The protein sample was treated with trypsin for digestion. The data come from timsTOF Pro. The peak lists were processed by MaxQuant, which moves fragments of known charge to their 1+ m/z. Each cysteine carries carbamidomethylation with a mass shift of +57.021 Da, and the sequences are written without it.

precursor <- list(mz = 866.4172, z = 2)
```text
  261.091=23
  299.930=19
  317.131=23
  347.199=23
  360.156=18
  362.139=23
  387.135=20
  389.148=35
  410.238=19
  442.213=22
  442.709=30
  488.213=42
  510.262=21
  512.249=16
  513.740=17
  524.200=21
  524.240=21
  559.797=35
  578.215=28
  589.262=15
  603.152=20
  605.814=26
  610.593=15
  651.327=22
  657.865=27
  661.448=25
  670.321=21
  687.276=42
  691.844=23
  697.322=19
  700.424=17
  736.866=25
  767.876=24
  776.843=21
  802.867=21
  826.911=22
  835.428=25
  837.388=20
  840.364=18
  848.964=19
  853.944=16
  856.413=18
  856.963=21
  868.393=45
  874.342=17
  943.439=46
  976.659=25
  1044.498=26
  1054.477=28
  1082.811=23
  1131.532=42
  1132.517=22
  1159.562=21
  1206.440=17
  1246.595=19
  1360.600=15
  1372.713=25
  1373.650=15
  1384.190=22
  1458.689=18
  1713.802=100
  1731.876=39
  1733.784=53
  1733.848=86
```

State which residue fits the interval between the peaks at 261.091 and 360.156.
The difference is 99.065, which corresponds to valine (V), residue mass 99.068.

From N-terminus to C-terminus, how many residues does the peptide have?
17 residues in total.

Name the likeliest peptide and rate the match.
EMVGALSTSSTSAYTAR (high, 98%)

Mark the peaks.
m/z 347.199: y3
m/z 510.262: y4
m/z 856.413: y8
m/z 943.439: y9
m/z 1044.498: y10
m/z 1131.532: y11
m/z 261.091: b2
m/z 360.156: b3
m/z 488.213: b5
m/z 513.740: y10-H2O++
m/z 670.321: b7-H2O

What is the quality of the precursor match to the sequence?
Referenced to the computed m/z of 866.4145, the error is +3.1 ppm.

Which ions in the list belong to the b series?
b2, b3 and b5.